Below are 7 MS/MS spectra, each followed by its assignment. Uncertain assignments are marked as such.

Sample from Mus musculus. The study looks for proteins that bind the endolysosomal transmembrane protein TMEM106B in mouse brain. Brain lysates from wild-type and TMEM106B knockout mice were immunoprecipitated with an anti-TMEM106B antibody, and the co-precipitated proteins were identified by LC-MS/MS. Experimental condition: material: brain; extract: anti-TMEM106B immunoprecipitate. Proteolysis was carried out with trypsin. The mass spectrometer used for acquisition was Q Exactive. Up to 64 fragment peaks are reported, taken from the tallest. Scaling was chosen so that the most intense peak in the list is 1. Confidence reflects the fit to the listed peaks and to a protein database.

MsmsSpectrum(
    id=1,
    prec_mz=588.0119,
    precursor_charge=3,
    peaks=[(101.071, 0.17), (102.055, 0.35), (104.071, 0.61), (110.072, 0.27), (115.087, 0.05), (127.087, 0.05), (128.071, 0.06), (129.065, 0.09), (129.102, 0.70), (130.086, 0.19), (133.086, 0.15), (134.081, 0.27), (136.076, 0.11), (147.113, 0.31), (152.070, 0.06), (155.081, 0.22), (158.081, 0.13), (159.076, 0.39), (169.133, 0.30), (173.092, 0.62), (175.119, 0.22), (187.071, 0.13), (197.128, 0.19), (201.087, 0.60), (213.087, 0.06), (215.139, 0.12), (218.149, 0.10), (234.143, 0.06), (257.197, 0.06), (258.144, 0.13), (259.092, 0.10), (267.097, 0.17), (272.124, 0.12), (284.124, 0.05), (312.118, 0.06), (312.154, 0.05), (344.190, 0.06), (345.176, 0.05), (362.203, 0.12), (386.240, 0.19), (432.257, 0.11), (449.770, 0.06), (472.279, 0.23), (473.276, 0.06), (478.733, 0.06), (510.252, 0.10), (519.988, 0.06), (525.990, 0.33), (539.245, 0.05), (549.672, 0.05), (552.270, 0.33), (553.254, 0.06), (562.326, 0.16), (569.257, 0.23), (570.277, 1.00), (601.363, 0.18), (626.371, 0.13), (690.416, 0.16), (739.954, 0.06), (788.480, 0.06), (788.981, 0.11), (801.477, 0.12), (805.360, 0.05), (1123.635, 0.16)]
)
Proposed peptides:
1. DAPVKKPAGPSISKPAAK | confident
Mods: none; Precursor error: -0.6 ppm; Cleavages seen: 12 of 17
Peak assignments: 129.102: y1-H2O; 130.086: y1-NH3; 147.113: y1; 159.076: a2; 187.071: b2; 218.149: y2; 284.124: b3; 386.240: y4; 449.770: y9++; 525.990: y16+++; 549.672: y17+++; 562.326: y12++; 601.363: y6; 626.371: y13++; 690.416: y14++; 739.954: y15++; 788.480: y16++; 788.981: y16++ 13C; 801.477: y8; 1123.635: y12

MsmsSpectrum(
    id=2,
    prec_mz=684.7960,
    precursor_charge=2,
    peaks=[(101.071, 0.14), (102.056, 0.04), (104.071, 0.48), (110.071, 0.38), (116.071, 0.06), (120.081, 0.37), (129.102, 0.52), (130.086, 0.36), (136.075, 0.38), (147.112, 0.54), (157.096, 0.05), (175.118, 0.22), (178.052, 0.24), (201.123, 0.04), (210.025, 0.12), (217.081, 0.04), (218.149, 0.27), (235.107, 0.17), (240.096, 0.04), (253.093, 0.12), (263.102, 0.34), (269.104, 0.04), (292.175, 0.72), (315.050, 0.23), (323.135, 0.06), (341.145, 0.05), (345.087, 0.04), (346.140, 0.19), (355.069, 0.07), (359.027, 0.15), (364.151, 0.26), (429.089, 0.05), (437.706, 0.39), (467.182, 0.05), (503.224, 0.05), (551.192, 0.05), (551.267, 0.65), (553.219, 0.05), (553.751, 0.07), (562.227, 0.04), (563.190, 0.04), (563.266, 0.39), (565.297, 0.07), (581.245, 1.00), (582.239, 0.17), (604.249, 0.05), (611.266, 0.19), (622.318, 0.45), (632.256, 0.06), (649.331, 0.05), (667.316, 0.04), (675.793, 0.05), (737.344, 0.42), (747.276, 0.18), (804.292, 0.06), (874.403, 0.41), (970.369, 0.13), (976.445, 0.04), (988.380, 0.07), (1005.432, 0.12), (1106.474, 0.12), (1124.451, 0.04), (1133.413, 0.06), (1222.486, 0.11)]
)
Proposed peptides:
1. FDTMHDGPSYAK | confident
Mods: none; Precursor error: -3.0 ppm; Cleavages seen: 10 of 11
Peak assignments: 110.071: imm H; 120.081: imm F; 129.102: y1-H2O; 130.086: y1-NH3; 136.075: imm Y; 147.112: y1; 201.123: y2-NH3; 217.081: int(DT); 218.149: y2; 235.107: a2; 253.093: int(HD); 263.102: b2; 269.104: int(MH); 346.140: b3-H2O; 364.151: b3; 437.706: y8++; 503.224: y9++; 553.751: y10++; 565.297: y5; 611.266: y11++; 622.318: y6; 675.793: precursor-H2O++; 737.344: y7; 747.276: b6; 804.292: b7; 874.403: y8; 970.369: b9-H2O; 988.380: b9; 1005.432: y9; 1222.486: b11

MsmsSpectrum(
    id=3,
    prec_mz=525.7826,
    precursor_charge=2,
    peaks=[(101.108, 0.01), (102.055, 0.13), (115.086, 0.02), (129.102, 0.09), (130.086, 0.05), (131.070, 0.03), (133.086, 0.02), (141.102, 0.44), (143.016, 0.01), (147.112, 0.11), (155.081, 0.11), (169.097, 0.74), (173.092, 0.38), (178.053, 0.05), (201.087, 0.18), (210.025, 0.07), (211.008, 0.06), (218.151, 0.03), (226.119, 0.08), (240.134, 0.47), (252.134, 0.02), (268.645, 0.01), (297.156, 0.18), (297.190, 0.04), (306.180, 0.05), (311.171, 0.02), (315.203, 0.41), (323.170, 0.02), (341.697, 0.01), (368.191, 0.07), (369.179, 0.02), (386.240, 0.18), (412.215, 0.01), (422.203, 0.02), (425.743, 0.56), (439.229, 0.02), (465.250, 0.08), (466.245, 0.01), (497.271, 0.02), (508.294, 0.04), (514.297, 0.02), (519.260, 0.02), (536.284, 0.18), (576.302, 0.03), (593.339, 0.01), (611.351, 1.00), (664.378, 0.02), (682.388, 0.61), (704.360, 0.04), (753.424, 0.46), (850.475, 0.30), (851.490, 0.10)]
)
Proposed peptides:
1. AEPAAPQAPAK | confident
Mods: none; Precursor error: +0.1 ppm; Cleavages seen: 9 of 10
Peak assignments: 101.108: imm K; 102.055: imm E; 129.102: y1-H2O; 130.086: y1-NH3; 141.102: int(PA-CO); 147.112: y1; 169.097: int(PA); 173.092: a2; 201.087: b2; 218.151: y2; 226.119: int(PQ); 240.134: int(PAA); 297.156: int(APQ); 297.190: y3-H2O; 306.180: y6++; 315.203: y3; 341.697: y7++; 368.191: int(AAPQ); 369.179: b4; 386.240: y4; 422.203: b5-H2O; 425.743: y9++; 497.271: y5-NH3; 514.297: y5; 519.260: b6-H2O; 536.284: int(PAAPQA); 611.351: y6; 682.388: y7; 753.424: y8; 850.475: y9

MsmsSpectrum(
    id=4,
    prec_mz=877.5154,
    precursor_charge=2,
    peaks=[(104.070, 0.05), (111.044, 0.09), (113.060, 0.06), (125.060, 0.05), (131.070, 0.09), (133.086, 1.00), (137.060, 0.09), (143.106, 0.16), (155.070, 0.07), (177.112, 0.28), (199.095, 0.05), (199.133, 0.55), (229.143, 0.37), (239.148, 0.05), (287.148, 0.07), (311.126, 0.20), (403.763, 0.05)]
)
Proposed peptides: unassigned

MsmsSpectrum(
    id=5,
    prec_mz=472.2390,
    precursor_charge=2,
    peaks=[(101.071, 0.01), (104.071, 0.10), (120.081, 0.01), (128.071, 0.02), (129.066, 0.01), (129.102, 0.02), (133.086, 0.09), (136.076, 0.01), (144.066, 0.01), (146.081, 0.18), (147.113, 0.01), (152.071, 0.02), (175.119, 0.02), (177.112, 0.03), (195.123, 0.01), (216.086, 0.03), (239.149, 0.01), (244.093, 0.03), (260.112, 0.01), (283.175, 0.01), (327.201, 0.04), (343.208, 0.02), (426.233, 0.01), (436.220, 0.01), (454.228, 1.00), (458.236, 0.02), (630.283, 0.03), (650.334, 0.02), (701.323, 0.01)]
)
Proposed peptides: unassigned

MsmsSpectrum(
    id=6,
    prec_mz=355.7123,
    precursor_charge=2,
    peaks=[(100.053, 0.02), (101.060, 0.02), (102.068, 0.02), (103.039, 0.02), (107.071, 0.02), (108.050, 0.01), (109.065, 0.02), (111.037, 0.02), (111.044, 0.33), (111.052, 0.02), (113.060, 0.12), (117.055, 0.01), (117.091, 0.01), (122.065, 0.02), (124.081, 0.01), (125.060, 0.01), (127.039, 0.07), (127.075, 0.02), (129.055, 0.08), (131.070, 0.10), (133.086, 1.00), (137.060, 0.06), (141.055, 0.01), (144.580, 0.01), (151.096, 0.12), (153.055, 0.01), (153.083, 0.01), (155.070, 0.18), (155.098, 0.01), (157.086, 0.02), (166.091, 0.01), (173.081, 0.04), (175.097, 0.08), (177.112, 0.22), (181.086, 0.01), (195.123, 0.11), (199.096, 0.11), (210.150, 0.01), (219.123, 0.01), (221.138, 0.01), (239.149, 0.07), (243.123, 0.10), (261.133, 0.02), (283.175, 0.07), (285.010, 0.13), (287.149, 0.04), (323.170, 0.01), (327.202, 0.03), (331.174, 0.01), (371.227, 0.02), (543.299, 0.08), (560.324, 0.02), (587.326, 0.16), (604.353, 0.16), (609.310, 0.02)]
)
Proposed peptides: unknown

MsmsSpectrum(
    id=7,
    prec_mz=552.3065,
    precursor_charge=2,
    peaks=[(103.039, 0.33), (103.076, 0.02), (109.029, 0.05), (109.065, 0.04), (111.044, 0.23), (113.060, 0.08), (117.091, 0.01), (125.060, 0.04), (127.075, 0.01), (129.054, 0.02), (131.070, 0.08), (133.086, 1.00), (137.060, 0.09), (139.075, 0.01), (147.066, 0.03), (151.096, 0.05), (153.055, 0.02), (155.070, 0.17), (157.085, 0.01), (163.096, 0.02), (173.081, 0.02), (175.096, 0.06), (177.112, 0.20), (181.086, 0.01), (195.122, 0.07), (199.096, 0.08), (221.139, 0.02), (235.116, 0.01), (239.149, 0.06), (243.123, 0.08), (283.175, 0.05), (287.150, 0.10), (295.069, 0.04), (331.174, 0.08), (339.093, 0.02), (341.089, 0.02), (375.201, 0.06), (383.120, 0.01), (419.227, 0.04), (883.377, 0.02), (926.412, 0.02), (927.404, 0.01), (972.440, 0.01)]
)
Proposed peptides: unidentified